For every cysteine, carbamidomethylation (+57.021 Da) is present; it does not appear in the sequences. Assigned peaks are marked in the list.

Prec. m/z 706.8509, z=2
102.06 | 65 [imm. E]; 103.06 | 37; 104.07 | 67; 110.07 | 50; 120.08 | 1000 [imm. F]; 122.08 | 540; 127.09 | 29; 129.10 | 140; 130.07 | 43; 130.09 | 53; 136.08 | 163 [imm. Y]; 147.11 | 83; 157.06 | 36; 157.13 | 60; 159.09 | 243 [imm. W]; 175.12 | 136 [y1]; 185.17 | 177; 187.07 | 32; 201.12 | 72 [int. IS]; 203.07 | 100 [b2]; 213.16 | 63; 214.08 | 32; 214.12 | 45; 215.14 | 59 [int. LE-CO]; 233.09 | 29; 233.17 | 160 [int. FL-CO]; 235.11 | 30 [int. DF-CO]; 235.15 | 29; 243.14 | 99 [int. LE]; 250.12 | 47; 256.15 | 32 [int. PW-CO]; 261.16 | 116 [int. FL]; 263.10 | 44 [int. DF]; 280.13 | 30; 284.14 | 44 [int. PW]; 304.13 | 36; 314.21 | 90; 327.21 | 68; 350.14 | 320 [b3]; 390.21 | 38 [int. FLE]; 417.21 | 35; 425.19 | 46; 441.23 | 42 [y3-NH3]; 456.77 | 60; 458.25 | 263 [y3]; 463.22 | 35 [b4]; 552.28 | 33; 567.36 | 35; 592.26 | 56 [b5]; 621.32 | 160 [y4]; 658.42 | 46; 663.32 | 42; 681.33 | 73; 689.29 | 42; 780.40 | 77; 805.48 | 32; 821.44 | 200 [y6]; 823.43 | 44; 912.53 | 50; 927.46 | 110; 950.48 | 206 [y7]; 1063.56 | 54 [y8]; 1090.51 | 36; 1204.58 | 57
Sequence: SDFLEISYPWR
Estimated probability: 50%
Other candidates: SDFIEISYPWR, probability 50%
I/L variants: identical fragment masses.

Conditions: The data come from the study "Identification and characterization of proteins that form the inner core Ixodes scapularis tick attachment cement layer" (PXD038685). Species in the dataset: Ixodes scapularis and Oryctolagus cuniculus. Recorded for this sample: extract: urea protein extract, trypsin digest. Proteins were proteolysed with trypsin. Data were collected on Q Exactive HF.